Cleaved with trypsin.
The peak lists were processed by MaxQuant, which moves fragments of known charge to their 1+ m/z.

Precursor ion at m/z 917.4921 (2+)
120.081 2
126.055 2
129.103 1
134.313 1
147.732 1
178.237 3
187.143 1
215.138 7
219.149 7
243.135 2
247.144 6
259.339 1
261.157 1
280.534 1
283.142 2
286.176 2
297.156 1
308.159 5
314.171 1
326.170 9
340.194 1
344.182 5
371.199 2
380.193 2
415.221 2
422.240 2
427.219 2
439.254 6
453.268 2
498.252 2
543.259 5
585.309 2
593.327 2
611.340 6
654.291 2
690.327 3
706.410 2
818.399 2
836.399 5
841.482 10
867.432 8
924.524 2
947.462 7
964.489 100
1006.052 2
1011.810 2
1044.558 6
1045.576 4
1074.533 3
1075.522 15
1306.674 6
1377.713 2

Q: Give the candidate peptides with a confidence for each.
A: ELTLATLQPPANYFQK
Est. probability: 99%

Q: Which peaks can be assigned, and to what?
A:
m/z 422.240: y3
m/z 585.309: y4
m/z 867.432: y7
m/z 964.489: y8
m/z 1306.674: y11
m/z 1377.713: y12
m/z 243.135: b2
m/z 344.182: b3
m/z 129.103: y1-H2O
m/z 947.462: y8-NH3
m/z 1075.522: y9-NH3
m/z 326.170: b3-H2O
m/z 439.254: b4-H2O
m/z 611.340: b6-H2O
m/z 215.138: a2
m/z 283.142: int. PAN
m/z 286.176: int. TLA
m/z 380.193: int. PPAN
m/z 543.259: int. PPANY
m/z 690.327: int. PPANYF
m/z 120.081: imm(F)